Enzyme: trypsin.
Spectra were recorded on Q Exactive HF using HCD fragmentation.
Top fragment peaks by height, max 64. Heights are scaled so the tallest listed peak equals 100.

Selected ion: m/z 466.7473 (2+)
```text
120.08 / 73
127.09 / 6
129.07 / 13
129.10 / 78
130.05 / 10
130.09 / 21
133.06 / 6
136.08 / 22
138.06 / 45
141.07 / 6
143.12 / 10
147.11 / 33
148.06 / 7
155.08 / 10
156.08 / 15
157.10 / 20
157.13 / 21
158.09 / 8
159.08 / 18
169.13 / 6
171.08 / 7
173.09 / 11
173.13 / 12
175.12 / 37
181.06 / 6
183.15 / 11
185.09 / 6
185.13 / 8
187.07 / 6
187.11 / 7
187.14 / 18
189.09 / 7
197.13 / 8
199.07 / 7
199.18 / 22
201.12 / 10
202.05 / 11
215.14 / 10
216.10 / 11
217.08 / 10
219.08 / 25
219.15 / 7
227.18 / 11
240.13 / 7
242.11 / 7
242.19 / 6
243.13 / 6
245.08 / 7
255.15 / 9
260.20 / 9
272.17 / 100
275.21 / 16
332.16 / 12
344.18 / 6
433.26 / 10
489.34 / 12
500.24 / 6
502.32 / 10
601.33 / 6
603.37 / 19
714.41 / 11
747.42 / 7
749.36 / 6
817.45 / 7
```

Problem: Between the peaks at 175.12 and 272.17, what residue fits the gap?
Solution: Measured gap 97.05 versus residue mass 97.05: a match to proline (P).

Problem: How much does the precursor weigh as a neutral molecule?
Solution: Evaluating 2 × (m/z − 1.00728) gives 931.480 Da.

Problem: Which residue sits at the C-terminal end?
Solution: Arginine, symbol R.

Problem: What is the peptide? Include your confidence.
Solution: AM[+15.9949]LLTDPR
Certainty: 90%

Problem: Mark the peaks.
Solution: 155.08 (b2-CH4SO), 158.09 (y1-NH3), 175.12 (y1), 219.08 (b2), 255.15 (y2-NH3), 272.17 (y2), 332.16 (b3), 601.33 (y5), 714.41 (y6)

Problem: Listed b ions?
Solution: b2 and b3.

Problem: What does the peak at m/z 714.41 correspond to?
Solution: m/z 714.41 corresponds to y6, i.e. the last 6 residues (LLTDPR), charge 1+.

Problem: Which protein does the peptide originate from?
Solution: Flavin-containing monooxygenase 1 (Fmo1, P50285), residues 451 to 458.

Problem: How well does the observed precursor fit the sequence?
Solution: That is an error of +0.4 ppm, since the calculated m/z is 466.7471.